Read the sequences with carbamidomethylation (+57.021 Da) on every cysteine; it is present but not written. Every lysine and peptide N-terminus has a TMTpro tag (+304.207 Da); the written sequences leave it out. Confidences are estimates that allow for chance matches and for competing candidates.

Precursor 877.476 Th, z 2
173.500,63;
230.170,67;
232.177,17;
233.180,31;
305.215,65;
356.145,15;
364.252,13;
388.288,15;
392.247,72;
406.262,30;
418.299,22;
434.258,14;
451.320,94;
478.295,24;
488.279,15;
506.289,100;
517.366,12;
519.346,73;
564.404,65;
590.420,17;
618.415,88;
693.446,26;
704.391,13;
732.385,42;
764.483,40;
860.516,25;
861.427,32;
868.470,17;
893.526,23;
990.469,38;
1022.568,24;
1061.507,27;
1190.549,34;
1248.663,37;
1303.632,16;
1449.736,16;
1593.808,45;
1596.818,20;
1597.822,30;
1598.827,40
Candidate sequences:
  SNPEEEAELK 0.99
Chemical formula: C63[13C]14H126N14[15N]4O27
Calculated mass: 1752.9391 Da
Share of listed intensity explained: 57%
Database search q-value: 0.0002
Residues the ladder does not order: P3-E4
Assigned peaks: 451.320 = y_1 | 564.404 = y_2 | 693.446 = y_3 | 764.483 = y_4 | 893.526 = y_5 | 1022.568 = y_6 | 1248.663 = y_8 | 392.247 = b_1 | 506.289 = b_2 | 732.385 = b_4 | 861.427 = b_5 | 990.469 = b_6 | 1061.507 = b_7 | 1190.549 = b_8 | 1303.632 = b_9 | 488.279 = b_2-18 | 364.252 = a_1 | 478.295 = a_2 | 704.391 = a_4 | 868.470 = precursor-18(2+) | 356.145 = int PEE | 305.215 = tag ion

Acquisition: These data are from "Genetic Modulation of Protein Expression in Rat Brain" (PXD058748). The biological material was derived from Rattus norvegicus. Experimental condition: material: whole brain. Proteolytic enzyme: trypsin. Which instrument and fragmentation? Orbitrap Fusion and HCD.